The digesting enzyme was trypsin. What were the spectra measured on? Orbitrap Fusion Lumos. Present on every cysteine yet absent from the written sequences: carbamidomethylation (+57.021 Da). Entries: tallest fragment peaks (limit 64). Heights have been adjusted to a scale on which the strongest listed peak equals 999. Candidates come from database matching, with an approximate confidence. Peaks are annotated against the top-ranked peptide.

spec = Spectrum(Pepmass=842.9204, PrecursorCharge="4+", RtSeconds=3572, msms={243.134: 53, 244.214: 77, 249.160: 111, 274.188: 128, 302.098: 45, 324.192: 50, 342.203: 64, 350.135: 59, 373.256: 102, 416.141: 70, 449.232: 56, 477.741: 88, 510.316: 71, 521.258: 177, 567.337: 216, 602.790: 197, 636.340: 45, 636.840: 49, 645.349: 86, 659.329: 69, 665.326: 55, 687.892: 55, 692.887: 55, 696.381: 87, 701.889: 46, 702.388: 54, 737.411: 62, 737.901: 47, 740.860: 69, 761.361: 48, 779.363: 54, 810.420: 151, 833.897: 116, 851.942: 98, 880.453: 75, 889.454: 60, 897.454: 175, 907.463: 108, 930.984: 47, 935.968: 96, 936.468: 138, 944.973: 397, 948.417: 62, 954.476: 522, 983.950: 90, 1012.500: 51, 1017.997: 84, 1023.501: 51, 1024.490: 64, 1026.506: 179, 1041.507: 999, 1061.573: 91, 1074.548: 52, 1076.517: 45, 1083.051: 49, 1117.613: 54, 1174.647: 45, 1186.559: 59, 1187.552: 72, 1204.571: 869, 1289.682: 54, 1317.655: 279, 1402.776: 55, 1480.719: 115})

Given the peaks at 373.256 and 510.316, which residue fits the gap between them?
With a residue mass of 137.059, histidine (H) matches the gap of 137.060.

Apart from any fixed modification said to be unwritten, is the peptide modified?
Nope.

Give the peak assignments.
{"274.188": "y2", "373.256": "y3", "510.316": "y4", "567.337": "y5", "696.381": "y6", "810.420": "y7", "897.454": "y8", "449.232": "y8(2+)", "954.476": "y9", "477.741": "y9(2+)", "1041.507": "y10", "521.258": "y10(2+)", "1204.571": "y11", "602.790": "y11(2+)", "1317.655": "y12", "659.329": "y12(2+)", "1480.719": "y13", "740.860": "y13(2+)", "833.897": "y15(2+)", "983.950": "y18(2+)", "342.203": "b3", "665.326": "b6", "779.363": "b7", "907.463": "b8", "1289.682": "b12", "645.349": "b12(2+)", "1402.776": "b13", "701.889": "b13(2+)", "737.411": "b14(2+)", "851.942": "b16(2+)", "880.453": "b17(2+)", "944.973": "b18(2+)", "1026.506": "b19(2+)", "1083.051": "b20(2+)", "936.468": "y9-H2O", "1023.501": "y10-H2O", "1024.490": "y10-NH3", "1186.559": "y11-H2O", "1187.552": "y11-NH3", "324.192": "b3-H2O", "761.361": "b7-H2O", "889.454": "b8-H2O", "636.340": "b12-H2O(2+)", "636.840": "b12-NH3(2+)", "692.887": "b13-H2O(2+)", "935.968": "b18-H2O(2+)", "1017.997": "b19-NH3(2+)", "243.134": "IE internal", "302.098": "DGE internal", "350.135": "GEY internal", "416.141": "NDGE internal", "702.388": "b13(2+) 13C"}

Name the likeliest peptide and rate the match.
EVIEGHNKPITALANDGEYLYSGSNEGHVVR, 0.99

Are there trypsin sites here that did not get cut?
No site was missed.